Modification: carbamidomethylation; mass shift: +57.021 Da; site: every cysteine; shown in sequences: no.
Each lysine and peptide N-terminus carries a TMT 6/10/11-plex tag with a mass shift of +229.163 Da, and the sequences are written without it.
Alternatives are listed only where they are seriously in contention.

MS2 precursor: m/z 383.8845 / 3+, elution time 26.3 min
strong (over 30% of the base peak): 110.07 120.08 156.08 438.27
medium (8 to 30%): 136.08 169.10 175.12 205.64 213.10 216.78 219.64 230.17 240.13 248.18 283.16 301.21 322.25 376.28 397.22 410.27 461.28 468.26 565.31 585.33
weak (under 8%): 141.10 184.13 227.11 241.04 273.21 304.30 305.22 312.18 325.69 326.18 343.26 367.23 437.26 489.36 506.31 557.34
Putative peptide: AHFPAALGH
Est. probability: 0.99
Molecular formula: C51[13C]4H81N14[15N]O12
Matched intensity: 74%
Bonds covered: 8 of 8
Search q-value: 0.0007
Precursor neutral mass: 1148.632 Da
Fragment annotation:
  156.08 y1
  213.10 y2
  326.18 y3
  397.22 y4
  468.26 y5
  565.31 y6
  283.16 y6^2
  301.21 b1
  438.27 b2
  219.64 b2^2
  585.33 b3
  273.21 a1
  410.27 a2
  557.34 a3
  141.10 internal PA-28
  169.10 internal PA
  240.13 internal PAA
  110.07 immonium H
  120.08 immonium F
  230.17 cleaved tag

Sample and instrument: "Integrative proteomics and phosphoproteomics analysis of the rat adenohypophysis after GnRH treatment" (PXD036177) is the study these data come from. Material from Rattus norvegicus was analysed. Sample conditions: material: adenohypophysis; multiplexed conditions: negative control and GnRH (gonadorelin) treated. Digestion of the proteins employed trypsin. Data were collected with HCD fragmentation on Q Exactive HF.